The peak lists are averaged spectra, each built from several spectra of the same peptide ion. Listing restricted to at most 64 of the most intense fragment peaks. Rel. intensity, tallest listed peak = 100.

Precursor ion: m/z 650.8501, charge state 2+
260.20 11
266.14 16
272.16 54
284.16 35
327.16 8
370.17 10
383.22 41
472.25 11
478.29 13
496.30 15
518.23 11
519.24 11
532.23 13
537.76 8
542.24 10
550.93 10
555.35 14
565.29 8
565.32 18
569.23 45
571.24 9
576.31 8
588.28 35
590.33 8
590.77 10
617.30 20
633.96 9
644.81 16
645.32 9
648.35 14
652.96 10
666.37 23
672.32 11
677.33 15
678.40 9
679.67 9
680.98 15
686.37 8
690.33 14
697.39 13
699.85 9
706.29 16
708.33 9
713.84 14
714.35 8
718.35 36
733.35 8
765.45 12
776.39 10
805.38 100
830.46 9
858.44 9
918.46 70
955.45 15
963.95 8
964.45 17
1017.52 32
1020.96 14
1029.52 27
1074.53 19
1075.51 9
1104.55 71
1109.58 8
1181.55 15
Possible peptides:
1) PVSVLSTVMDPR | confident
Modifications: none; Matched intensity: 51%
Fragment annotation:
260.20 11 n/a
266.14 16 b3-H2O
272.16 54 y2
284.16 35 b3
327.16 8 n/a
370.17 10 y3-NH3
383.22 41 b4
472.25 11 n/a
478.29 13 b5-H2O
496.30 15 b5
518.23 11 y4
519.24 11 n/a
532.23 13 n/a
537.76 8 n/a
542.24 10 n/a
550.93 10 n/a
555.35 14 n/a
565.29 8 n/a
565.32 18 b6-H2O
569.23 45 n/a
571.24 9 n/a
576.31 8 n/a
588.28 35 n/a
590.33 8 n/a
590.77 10 n/a
617.30 20 y5
633.96 9 n/a
644.81 16 n/a
645.32 9 n/a
648.35 14 n/a
652.96 10 n/a
666.37 23 b7-H2O
672.32 11 n/a
677.33 15 n/a
678.40 9 n/a
679.67 9 n/a
680.98 15 n/a
686.37 8 n/a
690.33 14 n/a
697.39 13 n/a
699.85 9 n/a
706.29 16 n/a
708.33 9 n/a
713.84 14 n/a
714.35 8 n/a
718.35 36 y6
733.35 8 n/a
765.45 12 n/a
776.39 10 n/a
805.38 100 y7
830.46 9 n/a
858.44 9 n/a
918.46 70 y8
955.45 15 n/a
963.95 8 n/a
964.45 17 n/a
1017.52 32 y9
1020.96 14 n/a
1029.52 27 b10
1074.53 19 n/a
1075.51 9 n/a
1104.55 71 y10
1109.58 8 n/a
1181.55 15 n/a

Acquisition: Sample organism: Zea mays. The data were collected using CID fragmentation.